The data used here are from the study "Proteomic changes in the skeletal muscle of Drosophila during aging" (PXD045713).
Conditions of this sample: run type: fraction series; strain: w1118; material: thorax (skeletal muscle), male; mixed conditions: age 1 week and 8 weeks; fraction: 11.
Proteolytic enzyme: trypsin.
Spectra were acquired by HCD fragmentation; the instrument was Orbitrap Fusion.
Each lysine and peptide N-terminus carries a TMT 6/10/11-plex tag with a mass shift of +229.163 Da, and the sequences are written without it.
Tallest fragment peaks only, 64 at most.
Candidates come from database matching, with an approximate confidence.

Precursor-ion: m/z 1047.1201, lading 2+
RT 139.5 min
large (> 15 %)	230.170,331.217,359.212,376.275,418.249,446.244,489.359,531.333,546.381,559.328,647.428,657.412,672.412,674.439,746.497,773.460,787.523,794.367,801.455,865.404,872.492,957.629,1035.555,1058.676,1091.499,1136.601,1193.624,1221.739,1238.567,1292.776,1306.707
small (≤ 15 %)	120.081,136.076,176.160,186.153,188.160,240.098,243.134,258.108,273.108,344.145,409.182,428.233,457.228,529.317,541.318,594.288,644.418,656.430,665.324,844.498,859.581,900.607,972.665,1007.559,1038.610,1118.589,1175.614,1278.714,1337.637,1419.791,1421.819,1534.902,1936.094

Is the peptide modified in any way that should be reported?
The answer is no.

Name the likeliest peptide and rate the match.
ESILEAYTGIIQGLK (confidence 0.99)

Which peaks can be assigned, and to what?
mz,ion
376.275,y1 +K
489.359,y2 +L
546.381,y3 +G
674.439,y4 +Q
787.523,y5 +I
900.607,y6 +I
957.629,y7 +G
1058.676,y8 +T
1221.739,y9 +Y
1292.776,y10 +A
1421.819,y11 +E
1534.902,y12 +L
359.212,b1 +E
446.244,b2 +S
559.328,b3 +I
672.412,b4 +L
801.455,b5 +E
872.492,b6 +A
1035.555,b7 +Y
1136.601,b8 +T
1193.624,b9 +G
1306.707,b10 +I
1419.791,b11 +I
656.430,y4-H2O
657.412,y4-NH3
428.233,b2-H2O
541.318,b3-H2O
1118.589,b8-H2O
1175.614,b9-H2O
331.217,a1
418.249,a2
531.333,a3
644.418,a4
773.460,a5
844.498,a6
1007.559,a7
1278.714,a10
1038.610,precursor-NH3^2
243.134,int LE
136.076,immonium Y
230.170,whole tag

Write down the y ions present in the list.
y1, y2, y3, y4, y5, y6, y7, y8, y9, y10, y11 and y12.

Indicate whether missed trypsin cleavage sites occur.
No.

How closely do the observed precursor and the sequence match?
Theoretical m/z = 1047.1166, thus error = +3.4 ppm.

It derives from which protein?
Importin subunit beta (Fs(2)Ket, O18388), residues 769 to 783.